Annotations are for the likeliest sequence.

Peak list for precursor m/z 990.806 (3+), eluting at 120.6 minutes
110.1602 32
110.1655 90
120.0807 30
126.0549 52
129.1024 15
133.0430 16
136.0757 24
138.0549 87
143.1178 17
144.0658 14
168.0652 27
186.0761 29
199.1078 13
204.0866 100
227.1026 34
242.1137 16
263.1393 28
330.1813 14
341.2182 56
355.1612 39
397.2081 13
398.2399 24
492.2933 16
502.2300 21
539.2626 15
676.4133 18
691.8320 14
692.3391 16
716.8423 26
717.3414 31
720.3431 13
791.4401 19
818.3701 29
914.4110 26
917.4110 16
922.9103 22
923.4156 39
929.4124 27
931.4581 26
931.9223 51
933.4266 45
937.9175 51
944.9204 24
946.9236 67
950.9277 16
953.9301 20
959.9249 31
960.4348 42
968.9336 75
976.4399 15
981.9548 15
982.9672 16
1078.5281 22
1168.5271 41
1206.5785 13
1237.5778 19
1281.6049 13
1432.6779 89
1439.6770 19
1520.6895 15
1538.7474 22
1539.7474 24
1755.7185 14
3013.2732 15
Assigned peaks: imm. F = 120.0807 | y1-H2O = 129.1024 | imm. C(cam) = 133.0430 | y3 = 341.2182 | int PEQ = 355.1612 | b4 = 492.2933 | int PEQF = 502.2300 | b6 = 676.4133 | b12^2+ = 691.8320 | b12^2+ iso1 = 692.3391 | y12^2+ = 716.8423 | y12^2+ iso1 = 717.3414 | b13^2+ = 720.3431 | b7 = 791.4401 | y7 = 818.3701 | y8 = 931.4581 | y9 = 1078.5281 | b10 = 1168.5271 | y10 = 1206.5785 | b11 = 1281.6049 | y12 = 1432.6779 | b13 = 1439.6770 | b14 = 1538.7474 | b14 iso1 = 1539.7474
Candidate peptides:
1. AIH(cam)IALDC(cam)C(cam)GLTGVPEQFLTDTC(cam)PPK, 0.65
Precursor neutral mass: 2969.396 Da

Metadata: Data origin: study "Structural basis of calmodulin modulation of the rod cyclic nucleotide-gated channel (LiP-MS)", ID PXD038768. Organism: Bos taurus. Recorded for this sample: material: rod outer segment membranes. Enzyme: trypsin. The measurements used Orbitrap Exploris 480 as the mass spectrometer and HCD for fragmentation.